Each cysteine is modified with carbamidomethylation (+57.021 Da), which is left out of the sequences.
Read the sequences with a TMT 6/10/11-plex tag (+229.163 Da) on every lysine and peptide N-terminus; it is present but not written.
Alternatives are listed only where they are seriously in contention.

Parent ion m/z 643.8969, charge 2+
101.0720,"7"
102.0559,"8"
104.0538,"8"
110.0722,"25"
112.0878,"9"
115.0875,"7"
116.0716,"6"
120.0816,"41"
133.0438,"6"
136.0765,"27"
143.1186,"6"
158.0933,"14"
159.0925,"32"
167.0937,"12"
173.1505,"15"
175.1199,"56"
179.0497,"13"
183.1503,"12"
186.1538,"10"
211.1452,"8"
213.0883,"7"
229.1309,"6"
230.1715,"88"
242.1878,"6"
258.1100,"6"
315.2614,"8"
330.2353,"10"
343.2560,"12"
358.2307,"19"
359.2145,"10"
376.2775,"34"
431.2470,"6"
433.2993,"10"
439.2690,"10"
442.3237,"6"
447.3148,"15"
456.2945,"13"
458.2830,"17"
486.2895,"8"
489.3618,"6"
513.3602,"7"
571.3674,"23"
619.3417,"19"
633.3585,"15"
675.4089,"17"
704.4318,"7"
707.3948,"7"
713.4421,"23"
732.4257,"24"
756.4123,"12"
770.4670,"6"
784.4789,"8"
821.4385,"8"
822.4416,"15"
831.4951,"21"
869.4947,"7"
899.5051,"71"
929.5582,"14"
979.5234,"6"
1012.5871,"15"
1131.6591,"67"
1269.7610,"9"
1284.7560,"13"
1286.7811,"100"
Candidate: QFNLVPLAR
Estimated confidence: fairly confident
Next best: n/a
Chemical formula: C57[13C]4H100N15[15N]O14
Calculated mass: 1285.7709 Da
Cleavages seen: 5 of 8
Stretches of unproven order: F2-N3, P6-A8
Fragment assignments: p at 1286.7811; intact tag at 230.1715; y1 at 175.1199; imm. F at 120.0816; b4 at 732.4257; b5 at 831.4951; b3 at 619.3417; b1 at 358.2307; y8 at 929.5582; y1-NH3 at 158.0933; y4 at 456.2945; a1 at 330.2353; y4-NH3 at 439.2690; imm. R-NH3 at 112.0878; imm. Q at 101.0720; a4 at 704.4318; y2-NH3 at 229.1309

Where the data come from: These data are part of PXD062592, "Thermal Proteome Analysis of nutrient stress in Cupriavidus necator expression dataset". Organism(s): Cupriavidus necator H16. Sample conditions: strain: H16; material: cells. Proteins were digested with trypsin. The data come from Q Exactive. Fragments with a clear isotope pattern were recalculated as singly charged ions.